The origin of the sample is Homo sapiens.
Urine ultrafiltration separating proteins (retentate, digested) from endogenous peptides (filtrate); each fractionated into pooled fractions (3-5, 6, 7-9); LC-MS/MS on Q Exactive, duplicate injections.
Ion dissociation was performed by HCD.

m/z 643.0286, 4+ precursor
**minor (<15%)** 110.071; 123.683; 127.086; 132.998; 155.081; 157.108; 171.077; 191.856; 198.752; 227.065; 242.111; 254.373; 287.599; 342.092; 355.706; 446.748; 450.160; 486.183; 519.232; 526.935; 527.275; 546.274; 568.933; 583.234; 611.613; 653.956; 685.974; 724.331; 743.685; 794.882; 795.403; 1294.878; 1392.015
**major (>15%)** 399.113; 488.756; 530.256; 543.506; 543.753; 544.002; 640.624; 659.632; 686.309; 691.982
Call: [Gln->pyro-Glu]-QDDGPPGSEDPERDDHEGQPRPR
Est. probability: 0.99
Mods: cyclisation to pyroglutamate on the N-terminus
Theoretical neutral mass: 2568.0861 Da
Precursor mass error: -0.3 ppm
Matched intensity: 62%
Observed mass: 2568.085 Da
Order not fixed by the main ion series: Q1-D2, E9-D10, P11-D14, H16-E17, G18-R23
Labelled peaks: 110.071: imm. H, 127.086: int GP-CO, 155.081: int GP, 157.108: y1-H2O, 227.065: b2, 242.111: int PGS, 342.092: b3, 355.706: y6(2+), 399.113: b4, 486.183: int PGSED, 488.756: y8(2+), 530.256: y13(3+), 546.274: y9(2+), 583.234: int PPGSED, 611.613: y15(3+), 640.624: y16(3+), 659.632: y17(3+), 691.982: y18(3+), 724.331: y19(3+), 794.882: y13(2+)